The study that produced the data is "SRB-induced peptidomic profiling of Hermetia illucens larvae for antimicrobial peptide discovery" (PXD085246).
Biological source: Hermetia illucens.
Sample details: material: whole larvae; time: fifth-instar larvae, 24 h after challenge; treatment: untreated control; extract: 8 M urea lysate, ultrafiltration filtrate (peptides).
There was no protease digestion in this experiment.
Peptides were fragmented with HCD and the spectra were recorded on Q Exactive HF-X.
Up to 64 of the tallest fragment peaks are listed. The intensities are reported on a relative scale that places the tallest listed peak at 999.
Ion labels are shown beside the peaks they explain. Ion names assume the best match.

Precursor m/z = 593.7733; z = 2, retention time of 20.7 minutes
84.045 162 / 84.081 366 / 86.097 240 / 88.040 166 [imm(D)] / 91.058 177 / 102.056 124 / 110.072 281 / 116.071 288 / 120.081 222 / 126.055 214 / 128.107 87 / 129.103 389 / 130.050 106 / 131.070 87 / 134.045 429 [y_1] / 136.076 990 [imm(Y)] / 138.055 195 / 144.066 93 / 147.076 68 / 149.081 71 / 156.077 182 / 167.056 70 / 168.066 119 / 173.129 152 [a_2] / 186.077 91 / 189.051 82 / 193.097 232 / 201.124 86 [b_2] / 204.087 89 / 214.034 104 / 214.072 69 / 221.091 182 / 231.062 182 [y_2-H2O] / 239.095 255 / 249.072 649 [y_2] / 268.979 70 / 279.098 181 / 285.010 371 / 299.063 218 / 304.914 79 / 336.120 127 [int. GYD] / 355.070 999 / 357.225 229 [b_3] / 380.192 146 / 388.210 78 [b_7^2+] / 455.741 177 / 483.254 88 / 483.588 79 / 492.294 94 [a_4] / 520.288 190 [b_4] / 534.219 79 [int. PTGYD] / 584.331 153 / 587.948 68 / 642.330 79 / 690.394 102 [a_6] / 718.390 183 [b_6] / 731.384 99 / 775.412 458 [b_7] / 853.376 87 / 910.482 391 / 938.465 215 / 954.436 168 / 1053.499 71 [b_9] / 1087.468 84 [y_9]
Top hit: VTRYPTGYDD [near certain, 99%]
Formula: C52H75N13O19
Mass error: +1.5 ppm
Matched intensity: 34%
Bond coverage: 8 of 9
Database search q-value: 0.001
From protein: Peptidase S1 domain-containing protein (HERILL_LOCUS3742, A0A7R8YPQ9)
Species: Hermetia illucens
Measured neutral mass: 1185.532 Da